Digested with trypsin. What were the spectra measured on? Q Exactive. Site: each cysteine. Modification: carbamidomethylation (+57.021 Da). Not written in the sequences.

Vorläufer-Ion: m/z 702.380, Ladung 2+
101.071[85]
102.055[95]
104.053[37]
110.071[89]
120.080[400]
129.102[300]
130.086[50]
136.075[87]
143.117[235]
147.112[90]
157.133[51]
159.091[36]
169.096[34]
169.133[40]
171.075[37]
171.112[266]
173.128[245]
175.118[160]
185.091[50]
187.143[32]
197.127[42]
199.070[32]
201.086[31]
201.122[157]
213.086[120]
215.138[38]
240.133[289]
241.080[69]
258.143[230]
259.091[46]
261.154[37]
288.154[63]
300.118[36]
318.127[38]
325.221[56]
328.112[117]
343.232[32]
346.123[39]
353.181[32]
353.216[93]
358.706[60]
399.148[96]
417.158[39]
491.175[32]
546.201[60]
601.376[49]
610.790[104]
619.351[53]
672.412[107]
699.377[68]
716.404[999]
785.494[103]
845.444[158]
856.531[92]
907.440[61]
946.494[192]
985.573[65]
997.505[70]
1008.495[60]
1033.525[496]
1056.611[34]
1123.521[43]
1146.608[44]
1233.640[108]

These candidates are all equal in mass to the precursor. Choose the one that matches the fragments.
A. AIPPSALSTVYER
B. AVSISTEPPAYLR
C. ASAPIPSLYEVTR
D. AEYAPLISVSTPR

Best fit: B
Series b and y, matched ions: 1 for A, 11 for B, 1 for C and 3 for D.

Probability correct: 99%
Explained peaks:
imm E	102.055
imm Y	136.075
a2	143.117
internal PA	169.096
b2	171.112
internal SI-CO	173.128
y1	175.118
internal SI	201.122
b3-H2O	240.133
b3	258.143
internal SIS	288.154
internal STE-H2O	300.118
internal STE	318.127
b4-H2O	353.216
y6++	358.706
y5	619.351
y6-NH3	699.377
y6	716.404
y7	845.444
y8	946.494
y9	1033.525
y10	1146.608
y11	1233.640